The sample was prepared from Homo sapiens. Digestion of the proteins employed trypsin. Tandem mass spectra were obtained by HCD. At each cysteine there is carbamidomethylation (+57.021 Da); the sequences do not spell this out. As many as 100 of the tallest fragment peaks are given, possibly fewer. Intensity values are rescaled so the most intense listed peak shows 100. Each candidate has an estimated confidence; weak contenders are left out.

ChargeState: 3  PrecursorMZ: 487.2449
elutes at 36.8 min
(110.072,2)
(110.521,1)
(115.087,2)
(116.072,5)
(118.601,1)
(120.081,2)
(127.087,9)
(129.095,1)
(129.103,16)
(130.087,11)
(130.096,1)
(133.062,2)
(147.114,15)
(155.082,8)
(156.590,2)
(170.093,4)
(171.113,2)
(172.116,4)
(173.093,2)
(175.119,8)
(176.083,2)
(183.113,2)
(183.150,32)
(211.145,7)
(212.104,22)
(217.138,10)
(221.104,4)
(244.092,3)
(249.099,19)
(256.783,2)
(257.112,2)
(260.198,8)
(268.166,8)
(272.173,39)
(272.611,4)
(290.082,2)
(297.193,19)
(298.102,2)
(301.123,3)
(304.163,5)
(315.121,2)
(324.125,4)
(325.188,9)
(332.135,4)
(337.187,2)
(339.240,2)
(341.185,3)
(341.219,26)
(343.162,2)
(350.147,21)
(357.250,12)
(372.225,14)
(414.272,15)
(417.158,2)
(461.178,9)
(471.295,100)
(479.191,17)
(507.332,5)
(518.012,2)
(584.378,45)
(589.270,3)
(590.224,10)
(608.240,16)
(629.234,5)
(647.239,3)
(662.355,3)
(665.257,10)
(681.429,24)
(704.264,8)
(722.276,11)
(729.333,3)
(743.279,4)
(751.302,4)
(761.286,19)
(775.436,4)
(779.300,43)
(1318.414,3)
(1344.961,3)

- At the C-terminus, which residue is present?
  It is lysine (K).

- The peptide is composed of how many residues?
  15 residues long.

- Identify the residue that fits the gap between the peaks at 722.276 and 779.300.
  The match is glycine (G): gap 57.024, residue mass 57.021.

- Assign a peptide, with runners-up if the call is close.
  [Gln->pyro-Glu]-QHTEEGGGPLGGPLK
P(correct): 0.99

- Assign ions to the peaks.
  110.07 Imm-H, 127.09 GP-CO internal, 129.10 y1-H2O, 130.09 y1-NH3, 147.11 y1, 155.08 GP internal, 171.11 LG internal, 183.15 PL-CO internal, 211.15 PL internal, 212.10 GGP internal, 221.10 a2, 244.09 EGG internal, 249.10 b2, 260.20 y2, 268.17 GPL internal, 324.13 b6-H2O++, 325.19 GGPL internal, 332.14 b3-H2O, 339.24 y3-H2O, 341.22 y7++, 350.15 b3, 357.25 y3, 414.27 y4, 461.18 b4-H2O, 471.30 y5, 479.19 b4, 584.38 y6, 590.22 b5-H2O, 647.24 b6-H2O, 665.26 b6, 681.43 y7, 704.26 b7-H2O, 722.28 b7, 751.30 a8, 761.29 b8-H2O, 779.30 b8

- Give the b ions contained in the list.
  b2, b3, b4, b6, b7 and b8.

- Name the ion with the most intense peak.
  The ion y5 gives the peak at m/z 471.295; it corresponds to the last 5 residues (GGPLK), charge 1+.